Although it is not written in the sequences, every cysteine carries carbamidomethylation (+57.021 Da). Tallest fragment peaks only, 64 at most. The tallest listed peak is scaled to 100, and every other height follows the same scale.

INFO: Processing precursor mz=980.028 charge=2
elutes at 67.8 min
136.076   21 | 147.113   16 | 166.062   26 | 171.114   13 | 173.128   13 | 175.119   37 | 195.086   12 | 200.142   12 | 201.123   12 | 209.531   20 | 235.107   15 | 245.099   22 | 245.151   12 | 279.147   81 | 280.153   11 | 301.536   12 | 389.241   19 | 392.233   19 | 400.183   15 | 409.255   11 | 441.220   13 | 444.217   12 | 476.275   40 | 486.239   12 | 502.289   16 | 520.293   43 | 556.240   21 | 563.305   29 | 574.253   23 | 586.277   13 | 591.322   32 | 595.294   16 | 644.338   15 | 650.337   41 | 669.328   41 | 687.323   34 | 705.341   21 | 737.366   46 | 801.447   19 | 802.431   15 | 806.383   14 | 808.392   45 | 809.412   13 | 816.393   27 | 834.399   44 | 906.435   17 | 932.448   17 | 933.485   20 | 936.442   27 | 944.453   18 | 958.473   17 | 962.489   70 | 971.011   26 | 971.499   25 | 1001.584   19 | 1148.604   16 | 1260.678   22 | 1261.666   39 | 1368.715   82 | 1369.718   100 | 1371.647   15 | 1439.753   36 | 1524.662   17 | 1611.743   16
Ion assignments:
175.12 → y_1 +R
1368.72 → y_12
1439.75 → y_13 +A
166.06 → b_1 +[Formyl]-H
279.15 → b_2 +L
392.23 → b_3 +L
520.29 → b_4 +Q
591.32 → b_5 +A
971.01 → prec-H2O++
971.50 → prec-NH3++
1369.72 → y_12 isotope
Best match: [Formyl]-HLLQAPLDDAQEILQAR (confidence 25%) or another sequence or form (confidence 75%)
Observed mass: 1958.041 Da

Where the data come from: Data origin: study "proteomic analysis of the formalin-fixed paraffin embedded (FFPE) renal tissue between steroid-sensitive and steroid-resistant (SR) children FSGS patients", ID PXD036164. Sampled organism(s): Homo sapiens. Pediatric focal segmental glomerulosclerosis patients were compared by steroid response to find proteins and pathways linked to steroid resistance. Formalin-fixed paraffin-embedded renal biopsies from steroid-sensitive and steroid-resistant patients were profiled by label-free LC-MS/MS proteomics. Sample conditions: material: kidney biopsy, formalin-fixed paraffin-embedded; clinical group: focal segmental glomerulosclerosis (children). For digestion, trypsin was used. For these measurements the instrument was Q Exactive HF and fragmentation was done by HCD.